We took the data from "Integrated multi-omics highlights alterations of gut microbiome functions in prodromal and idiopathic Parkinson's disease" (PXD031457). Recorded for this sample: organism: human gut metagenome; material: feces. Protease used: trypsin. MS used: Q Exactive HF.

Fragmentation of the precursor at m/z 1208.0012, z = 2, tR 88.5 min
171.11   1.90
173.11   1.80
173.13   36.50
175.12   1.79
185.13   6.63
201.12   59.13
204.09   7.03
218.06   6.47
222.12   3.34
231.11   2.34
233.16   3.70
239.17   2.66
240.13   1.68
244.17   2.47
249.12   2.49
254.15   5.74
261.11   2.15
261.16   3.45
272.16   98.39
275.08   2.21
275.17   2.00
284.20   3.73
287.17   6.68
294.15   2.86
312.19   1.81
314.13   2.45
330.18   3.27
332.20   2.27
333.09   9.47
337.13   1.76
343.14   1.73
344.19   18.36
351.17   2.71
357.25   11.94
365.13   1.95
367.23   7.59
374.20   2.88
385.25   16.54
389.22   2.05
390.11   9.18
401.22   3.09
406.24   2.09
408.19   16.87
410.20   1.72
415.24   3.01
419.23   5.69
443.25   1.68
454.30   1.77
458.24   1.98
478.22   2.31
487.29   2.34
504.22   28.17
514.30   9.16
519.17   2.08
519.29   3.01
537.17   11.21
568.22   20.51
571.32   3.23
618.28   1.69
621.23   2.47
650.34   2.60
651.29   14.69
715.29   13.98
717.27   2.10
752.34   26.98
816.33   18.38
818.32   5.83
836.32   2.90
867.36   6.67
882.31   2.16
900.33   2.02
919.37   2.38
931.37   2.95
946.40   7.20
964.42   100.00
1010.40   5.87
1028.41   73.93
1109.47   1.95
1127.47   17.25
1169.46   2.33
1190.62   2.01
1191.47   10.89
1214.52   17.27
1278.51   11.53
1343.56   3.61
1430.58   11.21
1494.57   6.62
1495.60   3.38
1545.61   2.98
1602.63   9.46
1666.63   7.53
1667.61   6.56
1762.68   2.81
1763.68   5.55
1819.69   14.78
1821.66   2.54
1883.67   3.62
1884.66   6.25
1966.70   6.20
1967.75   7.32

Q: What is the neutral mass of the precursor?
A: 2413.988 Da, i.e. (m/z − 1.00728) × 2.

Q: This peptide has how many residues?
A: The peptide has 22 residues.

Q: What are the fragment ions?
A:
mz,ion
171.11,int(VA)
173.13,a2
185.13,int(AL)
201.12,b2
218.06,int(GC[Carbamidomethyl])
231.11,int(TF-H2O)
233.16,int(LF-CO)
244.17,a3
249.12,int(TF)
254.15,b3-H2O
261.16,int(LF)
272.16,b3
275.08,int(GC[Carbamidomethyl]G)
284.20,int(VAL)
287.17,y3-CH4SO
294.15,y2
314.13,int(PDT)
332.20,int(ALF)
333.09,int(C[Carbamidomethyl]GD)
344.19,y4-CH4SO
351.17,y3
357.25,a4
365.13,int(FGC[Carbamidomethyl])
367.23,b4-H2O
385.25,b4
389.22,int(ALFG)
390.11,int(GC[Carbamidomethyl]GD)
408.19,y4
504.22,y5-CH4SO
514.30,b5-H2O
568.22,y5
571.32,b6-H2O
621.23,int(PDTFC[Carbamidomethyl])
651.29,y6-CH4SO
715.29,y6
752.34,y7-CH4SO
816.33,y7
931.37,y8
964.42,y9-CH4SO
1010.40,y9-H2O
1028.41,y9
1127.47,y10-CH4SO
1191.47,y10
1214.52,y11-CH4SO
1278.51,y11
1343.56,y12-CH4SO
1430.58,y13-CH4SO
1494.57,y13
1545.61,y14-CH4SO
1602.63,y15-CH4SO
1666.63,y15
1819.69,y17-CH4SO
1883.67,y17
1884.66,y17 M+1

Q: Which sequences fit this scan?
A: TVALFGC[Carbamidomethyl]GDSESYPDTFC[Carbamidomethyl]GGM[Oxidation]K [99%]

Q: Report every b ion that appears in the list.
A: b2, b3 and b4.